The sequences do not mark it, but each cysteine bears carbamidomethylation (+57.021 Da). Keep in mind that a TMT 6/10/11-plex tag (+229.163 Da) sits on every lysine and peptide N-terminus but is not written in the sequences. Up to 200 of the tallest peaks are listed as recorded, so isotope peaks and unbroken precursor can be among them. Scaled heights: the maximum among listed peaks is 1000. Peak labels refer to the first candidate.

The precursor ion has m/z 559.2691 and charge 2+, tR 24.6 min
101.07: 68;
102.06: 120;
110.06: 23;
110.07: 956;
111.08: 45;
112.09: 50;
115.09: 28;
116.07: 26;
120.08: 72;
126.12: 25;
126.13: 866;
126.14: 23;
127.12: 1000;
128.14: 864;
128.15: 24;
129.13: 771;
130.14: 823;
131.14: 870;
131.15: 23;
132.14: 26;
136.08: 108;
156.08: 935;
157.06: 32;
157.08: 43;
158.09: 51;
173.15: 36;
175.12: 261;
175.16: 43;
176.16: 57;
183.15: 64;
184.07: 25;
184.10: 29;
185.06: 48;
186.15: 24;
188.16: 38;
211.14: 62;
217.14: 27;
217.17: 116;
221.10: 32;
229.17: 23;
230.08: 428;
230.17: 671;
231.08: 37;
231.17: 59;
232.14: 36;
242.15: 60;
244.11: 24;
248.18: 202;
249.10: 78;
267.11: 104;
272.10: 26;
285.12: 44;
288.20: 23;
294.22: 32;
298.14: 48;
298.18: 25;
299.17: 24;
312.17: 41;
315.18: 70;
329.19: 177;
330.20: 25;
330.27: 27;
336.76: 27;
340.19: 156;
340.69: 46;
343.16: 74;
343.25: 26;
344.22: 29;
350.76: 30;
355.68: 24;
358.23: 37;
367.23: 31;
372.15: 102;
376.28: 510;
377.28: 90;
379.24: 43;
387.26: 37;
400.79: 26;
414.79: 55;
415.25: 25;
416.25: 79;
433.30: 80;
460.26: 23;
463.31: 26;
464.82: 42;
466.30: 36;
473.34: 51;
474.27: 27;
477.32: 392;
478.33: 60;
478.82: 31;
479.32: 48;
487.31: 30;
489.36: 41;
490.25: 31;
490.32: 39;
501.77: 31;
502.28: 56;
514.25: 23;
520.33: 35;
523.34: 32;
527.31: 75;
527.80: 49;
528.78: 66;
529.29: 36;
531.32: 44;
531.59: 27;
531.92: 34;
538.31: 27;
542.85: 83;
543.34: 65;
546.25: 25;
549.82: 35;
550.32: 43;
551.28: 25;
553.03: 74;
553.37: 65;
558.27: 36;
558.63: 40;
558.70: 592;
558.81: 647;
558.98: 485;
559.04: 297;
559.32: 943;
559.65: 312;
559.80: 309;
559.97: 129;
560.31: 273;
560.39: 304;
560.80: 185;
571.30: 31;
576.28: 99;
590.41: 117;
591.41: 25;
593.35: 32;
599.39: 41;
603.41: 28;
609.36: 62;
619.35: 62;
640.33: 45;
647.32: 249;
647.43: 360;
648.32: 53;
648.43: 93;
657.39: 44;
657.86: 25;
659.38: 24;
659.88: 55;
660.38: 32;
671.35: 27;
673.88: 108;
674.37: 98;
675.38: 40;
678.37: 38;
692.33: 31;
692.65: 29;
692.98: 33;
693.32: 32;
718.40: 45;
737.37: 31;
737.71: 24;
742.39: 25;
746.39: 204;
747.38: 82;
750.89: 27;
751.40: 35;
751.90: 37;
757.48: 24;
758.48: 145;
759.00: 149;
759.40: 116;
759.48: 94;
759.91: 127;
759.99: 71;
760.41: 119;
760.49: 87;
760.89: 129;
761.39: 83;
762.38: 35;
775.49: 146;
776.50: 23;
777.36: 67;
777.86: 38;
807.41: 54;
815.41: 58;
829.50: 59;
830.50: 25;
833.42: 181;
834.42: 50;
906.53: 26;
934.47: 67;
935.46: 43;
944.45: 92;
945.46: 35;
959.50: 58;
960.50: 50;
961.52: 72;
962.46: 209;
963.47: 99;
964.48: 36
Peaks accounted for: 156.08 y1 +H; 285.12 y2 +E; 372.15 y3 +S; 416.25 b1 +W; 576.28 b2 +C; 647.32 b3 +A; 746.39 b4 +V; 833.42 b5 +S; 962.46 b6 +E; 267.11 y2-H2O; 815.41 b5-H2O; 944.45 b6-H2O; 934.47 a6; 102.06 immonium E; 110.07 immonium H; 230.17 whole tag; 126.12 tag reporter; 126.13 tag reporter; 127.12 tag reporter; 128.14 tag reporter; 129.13 tag reporter; 130.14 tag reporter; 131.14 tag reporter; 131.15 tag reporter; 111.08 immonium H 13C; 132.14 tag reporter 13C; 157.08 y1 13C; 231.17 whole tag 13C; 648.32 b3 13C; 834.42 b5 13C; 945.46 b6-H2O 13C; 963.47 b6 13C; 964.48 b6 13C2
Peptide: WCAVSEH (prob. 98%)
Molecular formula: C46[13C]4H73N12[15N]O14S | Calculated mass: 1116.5225 Da | Error: +1.0 ppm | Matched intensity: 41% | Observed mass: 1116.524 Da | Specificity: one end was not made by the enzyme | Order not fixed by the main ion series: none

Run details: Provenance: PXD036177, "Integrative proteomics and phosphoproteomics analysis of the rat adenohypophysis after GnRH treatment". The sample was obtained from Rattus norvegicus. The sample was digested using trypsin. Instrument: Q Exactive HF; fragmentation: HCD.